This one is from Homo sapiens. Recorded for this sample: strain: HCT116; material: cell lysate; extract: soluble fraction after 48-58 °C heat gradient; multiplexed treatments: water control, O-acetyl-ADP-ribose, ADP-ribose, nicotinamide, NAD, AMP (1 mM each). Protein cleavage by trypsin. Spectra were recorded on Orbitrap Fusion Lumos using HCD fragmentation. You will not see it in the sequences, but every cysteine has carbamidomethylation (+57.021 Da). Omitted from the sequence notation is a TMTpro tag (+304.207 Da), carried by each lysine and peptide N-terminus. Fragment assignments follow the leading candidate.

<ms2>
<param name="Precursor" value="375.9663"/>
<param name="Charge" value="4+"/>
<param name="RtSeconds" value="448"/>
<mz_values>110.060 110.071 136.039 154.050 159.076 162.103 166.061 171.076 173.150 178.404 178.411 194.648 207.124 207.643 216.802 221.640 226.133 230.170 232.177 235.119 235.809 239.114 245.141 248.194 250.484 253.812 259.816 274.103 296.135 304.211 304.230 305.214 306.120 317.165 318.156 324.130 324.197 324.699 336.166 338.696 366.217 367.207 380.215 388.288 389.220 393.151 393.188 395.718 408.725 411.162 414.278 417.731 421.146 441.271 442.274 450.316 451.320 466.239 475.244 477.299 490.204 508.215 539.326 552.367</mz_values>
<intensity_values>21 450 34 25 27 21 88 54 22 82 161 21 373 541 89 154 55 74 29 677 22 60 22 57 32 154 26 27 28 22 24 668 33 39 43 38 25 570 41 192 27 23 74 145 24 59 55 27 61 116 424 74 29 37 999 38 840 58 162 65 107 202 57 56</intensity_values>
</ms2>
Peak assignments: imm H at 110.071 | int(TG) at 159.076 | int(PH-CO) at 207.124 | b(1)(2+) at 221.640 | b(3)(3+) at 226.133 | int(PH) at 235.119 | int(HT) at 239.114 | b(4)(3+) at 259.816 | int(TGD) at 274.103 | int(HTG) at 296.135 | whole tag at 305.214 | b(6)(3+) at 317.165 | int(PHT-H2O) at 318.156 | int(PHT) at 336.166 | b(3)(2+) at 338.696 | b(4)-H2O(2+) at 380.215 | b(4)(2+) at 389.220 | int(PHTG) at 393.188 | b(5)-H2O(2+) at 408.725 | int(HTGD) at 411.162 | a(1) at 414.278 | b(5)(2+) at 417.731 | b(1) at 442.274 | y(1) at 451.320 | b(6)-H2O(2+) at 466.239 | b(6)(2+) at 475.244 | int(PHTGD) at 508.215 | b(2) at 539.326 | y(2) at 552.367
Putative peptide: HPHTGDTK (confidence 99%)
Modifications: only the fixed ones | Calculated mass: 1499.8342 Da | Intensity explained: 68% | Bonds covered: 7 of 7 | Source protein: Death-associated protein 1 (DAP, P51397) | Taxon: Homo sapiens | Precursor neutral mass: 1499.836 Da | Order not shown by the fragments: none